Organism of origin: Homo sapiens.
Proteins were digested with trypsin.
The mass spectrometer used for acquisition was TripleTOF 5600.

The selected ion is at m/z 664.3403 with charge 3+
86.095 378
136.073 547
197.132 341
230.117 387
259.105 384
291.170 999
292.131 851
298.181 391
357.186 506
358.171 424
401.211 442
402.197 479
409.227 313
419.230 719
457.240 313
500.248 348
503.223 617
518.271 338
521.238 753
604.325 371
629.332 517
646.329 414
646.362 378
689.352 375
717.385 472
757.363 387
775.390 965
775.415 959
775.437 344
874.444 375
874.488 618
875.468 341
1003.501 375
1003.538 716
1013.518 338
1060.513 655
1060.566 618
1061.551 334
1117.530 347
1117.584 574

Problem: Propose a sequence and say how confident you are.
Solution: YQTQPVTLGEVEQVQSGK
Confidence: 0.99

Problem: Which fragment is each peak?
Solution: y3 +SGK at 291.170, y4 +Q at 419.230, y6 +QV at 646.362, y7 +E at 775.390, y9 +EV at 1003.501, y10 +G at 1060.513, b2 +YQ at 292.131, b4 +TQ at 521.238, b10 at 1117.530, y4-H2O at 401.211, y4-NH3 at 402.197, y6-NH3 at 629.332, b4-H2O at 503.223, int(QT) at 230.117, int(QTQ) at 358.171, imm(L/I) at 86.095, imm(Y) at 136.073

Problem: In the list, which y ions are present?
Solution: y3, y4, y6, y7, y9 and y10.

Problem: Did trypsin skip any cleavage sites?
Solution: Missed cleavages: none.

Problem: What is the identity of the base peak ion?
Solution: Identity of m/z 291.170: y3 - the last 3 residues (SGK), charge 1+.